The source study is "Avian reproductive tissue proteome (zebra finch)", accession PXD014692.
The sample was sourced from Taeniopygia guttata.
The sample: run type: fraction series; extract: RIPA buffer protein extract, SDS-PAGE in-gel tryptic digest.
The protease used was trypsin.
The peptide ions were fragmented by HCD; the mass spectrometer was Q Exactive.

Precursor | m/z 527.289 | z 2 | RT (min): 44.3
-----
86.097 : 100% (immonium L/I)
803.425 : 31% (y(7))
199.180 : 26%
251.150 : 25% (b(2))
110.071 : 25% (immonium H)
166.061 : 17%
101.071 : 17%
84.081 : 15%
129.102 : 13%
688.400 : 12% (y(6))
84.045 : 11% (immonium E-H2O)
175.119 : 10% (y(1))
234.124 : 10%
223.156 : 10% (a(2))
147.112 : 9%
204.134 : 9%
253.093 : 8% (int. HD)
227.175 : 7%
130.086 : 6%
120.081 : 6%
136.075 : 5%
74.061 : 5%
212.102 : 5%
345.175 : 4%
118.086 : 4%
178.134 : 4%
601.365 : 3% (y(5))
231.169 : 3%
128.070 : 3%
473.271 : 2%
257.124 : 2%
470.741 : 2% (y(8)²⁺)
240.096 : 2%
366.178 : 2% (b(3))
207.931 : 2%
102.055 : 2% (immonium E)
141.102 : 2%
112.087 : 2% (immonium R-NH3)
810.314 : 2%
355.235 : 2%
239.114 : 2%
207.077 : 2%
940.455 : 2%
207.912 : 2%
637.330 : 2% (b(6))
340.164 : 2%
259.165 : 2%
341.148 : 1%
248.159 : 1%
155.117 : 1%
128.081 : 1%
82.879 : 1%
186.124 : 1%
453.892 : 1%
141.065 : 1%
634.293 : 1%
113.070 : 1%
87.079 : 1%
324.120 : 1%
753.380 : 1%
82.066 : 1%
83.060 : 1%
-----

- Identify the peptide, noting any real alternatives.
  LHDSLALER [99%]

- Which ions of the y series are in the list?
  y1, y5, y6, y7 and y8.

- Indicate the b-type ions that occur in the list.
  b2, b3 and b6.

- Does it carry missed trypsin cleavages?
  None were missed.